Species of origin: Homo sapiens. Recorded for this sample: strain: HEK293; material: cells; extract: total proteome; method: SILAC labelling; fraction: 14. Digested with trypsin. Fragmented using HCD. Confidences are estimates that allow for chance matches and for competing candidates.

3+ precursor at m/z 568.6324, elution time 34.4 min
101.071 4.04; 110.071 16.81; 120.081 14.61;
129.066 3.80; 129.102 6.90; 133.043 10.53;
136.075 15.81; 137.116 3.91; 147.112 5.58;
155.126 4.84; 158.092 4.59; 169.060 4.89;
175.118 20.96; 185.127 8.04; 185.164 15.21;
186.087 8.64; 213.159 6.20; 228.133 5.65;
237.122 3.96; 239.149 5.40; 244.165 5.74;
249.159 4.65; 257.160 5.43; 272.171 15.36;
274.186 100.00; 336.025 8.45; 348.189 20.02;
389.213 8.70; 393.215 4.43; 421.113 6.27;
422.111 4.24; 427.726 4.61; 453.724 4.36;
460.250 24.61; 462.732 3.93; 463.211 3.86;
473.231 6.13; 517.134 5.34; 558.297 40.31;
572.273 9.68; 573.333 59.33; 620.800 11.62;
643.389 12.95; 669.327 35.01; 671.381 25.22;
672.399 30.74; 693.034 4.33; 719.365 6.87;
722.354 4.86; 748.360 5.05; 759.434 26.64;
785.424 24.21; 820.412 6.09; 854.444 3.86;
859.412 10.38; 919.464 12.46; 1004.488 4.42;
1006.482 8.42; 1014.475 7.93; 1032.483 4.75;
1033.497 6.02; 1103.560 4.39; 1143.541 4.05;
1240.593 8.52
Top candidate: VRSTNLNC[+57.0215]SVIADVR, near certain, 99%
Matched intensity: 63% | From protein: Large ribosomal subunit protein mL53 (MRPL53, Q96EL3) | Position in protein: 42-56 | Organism: Homo sapiens | Observed mass: 1702.875 Da | Order not fixed by the main ion series: V1-N5
Labelled peaks: 120.081 b2-NH3++, 133.043 immonium C(cam), 158.092 y1-NH3+, 175.118 y1+, 185.127 internal IA, 185.164 internal VI-CO, 213.159 internal VI, 228.133 internal NL, 239.149 b2-NH3+, 257.160 y2-NH3+, 274.186 y2+, 389.213 y3+, 393.215 b7++, 460.250 y4+, 473.231 b8++, 558.297 b5+, 573.333 y5+, 643.389 a6+, 671.381 b6+, 672.399 y6+, 759.434 y7+, 785.424 b7+, 919.464 y8+, 1004.488 a9+, 1014.475 b9-H2O+, 1032.483 b9+, 1033.497 y9+